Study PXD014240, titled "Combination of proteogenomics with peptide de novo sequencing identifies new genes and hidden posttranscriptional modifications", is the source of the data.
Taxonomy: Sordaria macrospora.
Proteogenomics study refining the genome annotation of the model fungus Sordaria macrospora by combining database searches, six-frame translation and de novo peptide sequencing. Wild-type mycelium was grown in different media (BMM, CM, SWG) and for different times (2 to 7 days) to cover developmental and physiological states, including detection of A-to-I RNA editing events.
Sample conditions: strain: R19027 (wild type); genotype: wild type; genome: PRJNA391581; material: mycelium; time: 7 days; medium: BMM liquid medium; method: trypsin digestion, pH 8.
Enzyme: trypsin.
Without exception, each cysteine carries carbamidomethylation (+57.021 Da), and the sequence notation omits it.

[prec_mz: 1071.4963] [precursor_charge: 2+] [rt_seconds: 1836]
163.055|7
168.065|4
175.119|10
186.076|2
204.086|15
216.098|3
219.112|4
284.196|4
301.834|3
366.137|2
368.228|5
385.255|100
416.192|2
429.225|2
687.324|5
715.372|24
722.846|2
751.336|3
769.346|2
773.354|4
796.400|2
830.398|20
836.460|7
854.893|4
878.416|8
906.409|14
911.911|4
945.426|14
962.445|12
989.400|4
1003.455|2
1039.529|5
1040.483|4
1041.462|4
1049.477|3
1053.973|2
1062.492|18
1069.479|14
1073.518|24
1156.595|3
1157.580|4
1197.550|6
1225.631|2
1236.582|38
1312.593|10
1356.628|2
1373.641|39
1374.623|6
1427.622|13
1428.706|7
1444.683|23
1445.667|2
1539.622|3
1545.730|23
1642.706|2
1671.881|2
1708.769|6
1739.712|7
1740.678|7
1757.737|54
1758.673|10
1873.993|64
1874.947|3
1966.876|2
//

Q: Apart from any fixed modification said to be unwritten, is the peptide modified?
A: None.

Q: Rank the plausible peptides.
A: FATNYTAHYKDDTNDPLR [firm]

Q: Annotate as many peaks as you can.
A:
| m/z | ion |
|---|---|
| 175.119 | y1 |
| 216.098 | int. TN |
| 219.112 | b2 |
| 368.228 | y3-NH3 |
| 385.255 | y3 |
| 416.192 | b4-H2O |
| 429.225 | int. HYK |
| 687.324 | y11²⁺ |
| 715.372 | y6 |
| 722.846 | y12²⁺ |
| 751.336 | b7-H2O |
| 769.346 | b7 |
| 830.398 | y7 |
| 854.893 | y14²⁺ |
| 878.416 | a8 |
| 906.409 | b8 |
| 911.911 | y15²⁺ |
| 945.426 | y8 |
| 962.445 | y16²⁺ |
| 1062.492 | prec-H2O²⁺ |
| 1069.479 | b9 |
| 1073.518 | y9 |
| 1236.582 | y10 |
| 1312.593 | b11 |
| 1356.628 | y11-NH3 |
| 1373.641 | y11 |
| 1427.622 | b12 |
| 1444.683 | y12 |
| 1545.730 | y13 |
| 1642.706 | b14 |
| 1708.769 | y14 |
| 1739.712 | b15-H2O |
| 1757.737 | b15 |

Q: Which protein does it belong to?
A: Adenosine deaminase domain-containing protein (SMACR_07113, A0A8S8ZWW9), residues 356 to 373.